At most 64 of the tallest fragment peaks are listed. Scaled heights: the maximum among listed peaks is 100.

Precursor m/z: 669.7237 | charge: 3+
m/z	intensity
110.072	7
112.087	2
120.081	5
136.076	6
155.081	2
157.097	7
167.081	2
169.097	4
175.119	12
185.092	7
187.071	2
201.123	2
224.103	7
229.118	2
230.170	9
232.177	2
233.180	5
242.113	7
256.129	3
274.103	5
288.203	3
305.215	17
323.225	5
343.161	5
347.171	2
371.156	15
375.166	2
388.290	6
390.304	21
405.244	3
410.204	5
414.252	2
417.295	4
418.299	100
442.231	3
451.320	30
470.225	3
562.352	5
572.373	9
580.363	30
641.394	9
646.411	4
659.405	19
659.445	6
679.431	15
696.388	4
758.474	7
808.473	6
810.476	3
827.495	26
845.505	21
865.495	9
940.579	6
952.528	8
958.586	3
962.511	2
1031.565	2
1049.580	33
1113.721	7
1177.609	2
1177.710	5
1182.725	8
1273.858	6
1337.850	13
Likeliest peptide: [TMTpro]-IPGSVSIPSGEVEK[TMTpro] (99%)
Theoretical neutral mass: 2006.1545 Da; Intensity explained: 74%; Backbone bonds with an ion: 12 of 13; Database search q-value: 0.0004; Taxon: Python bivittatus; Measured neutral mass: 2006.149 Da; Residues whose order the peaks leave open: P2-G3
Peak identities: int. PG = 155.081, int. PS-CO = 157.097, int. PS-H2O = 167.081, int. PS = 185.092, int. GE = 187.071, int. SI = 201.123, int. PGS-H2O = 224.103, int. EV = 229.118, int. PGS = 242.113, int. SGE = 274.103, whole tag = 305.215, int. PSGE = 371.156, a1 = 390.304, b1 = 418.299, y1 = 451.320, int. PSGEV = 470.225, y2-H2O = 562.352, b3 = 572.373, y2 = 580.363, b4-H2O = 641.394, b4 = 659.405, y3 = 679.431, b5 = 758.474, y4 = 808.473, b6-H2O = 827.495, b6 = 845.505, y5 = 865.495, b7-H2O = 940.579, y6 = 952.528, b7 = 958.586, y7-H2O = 1031.565, y7 = 1049.580

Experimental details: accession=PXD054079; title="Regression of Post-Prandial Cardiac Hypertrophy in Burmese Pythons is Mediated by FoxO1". The sample is from Python bivittatus. Conditions of this sample: material: heart ventricle tissue; mixed: pooled feeding timepoints (TMT multiplex). For digestion, trypsin was used. The mass spectrometer used for acquisition was Q Exactive HF-X. Multiply charged fragments may be listed at their singly charged m/z, since the data were charge-deconvoluted.